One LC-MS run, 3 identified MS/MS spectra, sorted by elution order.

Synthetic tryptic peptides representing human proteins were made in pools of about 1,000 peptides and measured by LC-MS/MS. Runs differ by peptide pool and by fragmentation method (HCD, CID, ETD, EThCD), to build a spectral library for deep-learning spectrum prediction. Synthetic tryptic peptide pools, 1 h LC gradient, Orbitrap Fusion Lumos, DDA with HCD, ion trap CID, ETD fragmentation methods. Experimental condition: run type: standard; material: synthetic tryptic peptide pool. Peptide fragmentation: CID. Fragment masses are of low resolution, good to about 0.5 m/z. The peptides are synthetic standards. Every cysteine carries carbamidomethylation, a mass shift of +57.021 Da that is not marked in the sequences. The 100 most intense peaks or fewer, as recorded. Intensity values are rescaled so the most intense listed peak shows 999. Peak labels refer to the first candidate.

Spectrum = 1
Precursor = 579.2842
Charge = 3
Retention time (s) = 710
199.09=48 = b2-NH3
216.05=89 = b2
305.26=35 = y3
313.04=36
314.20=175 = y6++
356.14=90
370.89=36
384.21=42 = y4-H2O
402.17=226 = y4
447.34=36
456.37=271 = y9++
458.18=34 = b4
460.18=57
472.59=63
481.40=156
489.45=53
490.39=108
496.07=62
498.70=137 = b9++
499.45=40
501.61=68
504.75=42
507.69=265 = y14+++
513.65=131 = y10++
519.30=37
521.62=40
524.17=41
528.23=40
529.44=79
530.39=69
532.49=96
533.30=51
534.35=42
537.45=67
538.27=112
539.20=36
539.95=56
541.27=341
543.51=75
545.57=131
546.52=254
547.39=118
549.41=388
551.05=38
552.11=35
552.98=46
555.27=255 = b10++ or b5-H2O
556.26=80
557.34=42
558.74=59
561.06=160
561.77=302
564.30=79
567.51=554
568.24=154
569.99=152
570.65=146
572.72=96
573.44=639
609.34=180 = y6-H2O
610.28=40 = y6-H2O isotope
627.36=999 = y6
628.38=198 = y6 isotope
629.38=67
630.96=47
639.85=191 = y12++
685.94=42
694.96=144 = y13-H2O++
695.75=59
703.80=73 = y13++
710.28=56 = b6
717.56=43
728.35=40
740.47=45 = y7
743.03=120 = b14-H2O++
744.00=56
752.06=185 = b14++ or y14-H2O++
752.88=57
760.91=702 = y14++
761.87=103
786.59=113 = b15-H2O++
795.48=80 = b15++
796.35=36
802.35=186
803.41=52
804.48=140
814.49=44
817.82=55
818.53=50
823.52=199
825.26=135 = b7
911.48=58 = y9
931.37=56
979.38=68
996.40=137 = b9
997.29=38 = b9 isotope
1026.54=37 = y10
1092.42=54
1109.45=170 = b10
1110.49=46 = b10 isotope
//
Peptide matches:
1. TNNQDHN[Deamidated]GNIPKPASK (secure)
Formula: C71H114N24O27

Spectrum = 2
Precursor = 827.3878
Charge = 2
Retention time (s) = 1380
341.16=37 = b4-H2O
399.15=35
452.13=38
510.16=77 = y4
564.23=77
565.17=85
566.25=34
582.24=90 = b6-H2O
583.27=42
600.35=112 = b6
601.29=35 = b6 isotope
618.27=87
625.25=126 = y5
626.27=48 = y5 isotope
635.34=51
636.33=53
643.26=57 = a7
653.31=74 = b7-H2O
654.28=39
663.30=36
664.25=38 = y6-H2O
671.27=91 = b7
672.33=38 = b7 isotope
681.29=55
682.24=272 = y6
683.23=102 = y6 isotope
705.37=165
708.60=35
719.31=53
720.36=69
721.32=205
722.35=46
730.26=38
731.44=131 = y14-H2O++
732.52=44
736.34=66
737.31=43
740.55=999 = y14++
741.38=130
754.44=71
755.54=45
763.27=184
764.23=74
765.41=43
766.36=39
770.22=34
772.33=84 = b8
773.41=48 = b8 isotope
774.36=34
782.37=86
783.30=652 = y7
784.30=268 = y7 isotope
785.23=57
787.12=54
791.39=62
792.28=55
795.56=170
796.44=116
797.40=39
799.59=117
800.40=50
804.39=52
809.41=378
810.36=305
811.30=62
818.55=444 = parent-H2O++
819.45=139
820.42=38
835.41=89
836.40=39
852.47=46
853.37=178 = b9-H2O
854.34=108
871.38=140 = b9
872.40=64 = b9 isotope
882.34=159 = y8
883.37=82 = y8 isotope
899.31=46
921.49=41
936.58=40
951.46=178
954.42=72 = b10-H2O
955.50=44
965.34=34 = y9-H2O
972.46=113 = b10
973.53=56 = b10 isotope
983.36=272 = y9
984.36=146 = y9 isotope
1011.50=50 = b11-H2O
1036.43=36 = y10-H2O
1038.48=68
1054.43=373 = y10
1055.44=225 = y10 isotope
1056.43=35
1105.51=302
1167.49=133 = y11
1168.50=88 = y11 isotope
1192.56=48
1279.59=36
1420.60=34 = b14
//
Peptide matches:
1. SSPSQIATVTGN[Deamidated]M[Oxidation]ESK (secure)
Formula: C66H112N18O29S

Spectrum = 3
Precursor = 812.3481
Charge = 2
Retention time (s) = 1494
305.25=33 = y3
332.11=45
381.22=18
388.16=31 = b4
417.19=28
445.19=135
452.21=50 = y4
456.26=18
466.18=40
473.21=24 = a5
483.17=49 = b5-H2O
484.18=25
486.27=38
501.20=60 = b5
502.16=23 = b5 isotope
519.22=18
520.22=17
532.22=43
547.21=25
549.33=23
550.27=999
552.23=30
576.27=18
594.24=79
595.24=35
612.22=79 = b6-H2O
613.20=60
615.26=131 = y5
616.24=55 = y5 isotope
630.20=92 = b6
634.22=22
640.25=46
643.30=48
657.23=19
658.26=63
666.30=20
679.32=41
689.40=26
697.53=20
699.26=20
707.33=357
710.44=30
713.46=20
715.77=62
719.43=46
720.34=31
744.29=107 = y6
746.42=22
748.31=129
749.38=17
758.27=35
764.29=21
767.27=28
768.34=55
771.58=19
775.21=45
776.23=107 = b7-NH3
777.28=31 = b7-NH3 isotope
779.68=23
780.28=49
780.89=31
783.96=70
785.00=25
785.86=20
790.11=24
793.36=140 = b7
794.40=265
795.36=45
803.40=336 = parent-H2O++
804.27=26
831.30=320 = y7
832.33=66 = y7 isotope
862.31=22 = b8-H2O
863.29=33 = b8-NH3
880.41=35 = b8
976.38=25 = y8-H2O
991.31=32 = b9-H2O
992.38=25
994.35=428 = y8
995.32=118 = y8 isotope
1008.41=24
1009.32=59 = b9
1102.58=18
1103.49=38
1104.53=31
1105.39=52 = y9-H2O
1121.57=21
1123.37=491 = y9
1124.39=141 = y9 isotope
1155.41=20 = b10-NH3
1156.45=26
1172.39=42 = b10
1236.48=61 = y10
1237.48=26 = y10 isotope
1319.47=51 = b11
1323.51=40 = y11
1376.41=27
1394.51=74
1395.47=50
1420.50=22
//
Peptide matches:
1. GENSLEYSEYM[Oxidation]TGK (secure)
Formula: C68H102N16O28S
Termini: one end was not made by the enzyme